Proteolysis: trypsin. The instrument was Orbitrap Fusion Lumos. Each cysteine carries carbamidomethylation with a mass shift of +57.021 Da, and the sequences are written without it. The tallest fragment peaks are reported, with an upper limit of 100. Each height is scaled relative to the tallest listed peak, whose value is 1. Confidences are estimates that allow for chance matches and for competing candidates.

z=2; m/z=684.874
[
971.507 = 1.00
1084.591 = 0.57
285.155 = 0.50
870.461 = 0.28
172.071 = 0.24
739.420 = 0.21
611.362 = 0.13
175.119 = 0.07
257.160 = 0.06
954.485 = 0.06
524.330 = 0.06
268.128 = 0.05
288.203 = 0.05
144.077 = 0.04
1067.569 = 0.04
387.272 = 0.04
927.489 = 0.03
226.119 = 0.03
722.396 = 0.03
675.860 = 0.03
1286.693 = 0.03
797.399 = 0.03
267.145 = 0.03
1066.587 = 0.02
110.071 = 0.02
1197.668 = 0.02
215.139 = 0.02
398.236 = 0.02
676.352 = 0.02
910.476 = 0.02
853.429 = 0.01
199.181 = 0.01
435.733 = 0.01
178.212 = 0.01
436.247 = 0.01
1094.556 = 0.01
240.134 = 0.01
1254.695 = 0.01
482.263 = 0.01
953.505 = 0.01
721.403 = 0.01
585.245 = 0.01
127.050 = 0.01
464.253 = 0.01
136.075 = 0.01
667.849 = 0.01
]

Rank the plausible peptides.
NGLITMQSHVIR
Reliability: near certain

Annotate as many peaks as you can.
110.071 (imm. H), 144.077 (a2), 172.071 (b2), 175.119 (y1), 215.139 (internal IT), 257.160 (a3), 267.145 (b3-H2O), 268.128 (b3-NH3), 285.155 (b3), 288.203 (y2), 387.272 (y3), 398.236 (b4), 435.733 (y7^2+), 482.263 (b5-NH3), 524.330 (y4), 611.362 (y5), 721.403 (y6-H2O), 722.396 (y6-NH3), 739.420 (y6), 853.429 (y7-NH3), 870.461 (y7), 953.505 (y8-H2O), 954.485 (y8-NH3), 971.507 (y8), 1066.587 (y9-H2O), 1067.569 (y9-NH3), 1084.591 (y9), 1197.668 (y10), 1254.695 (y11)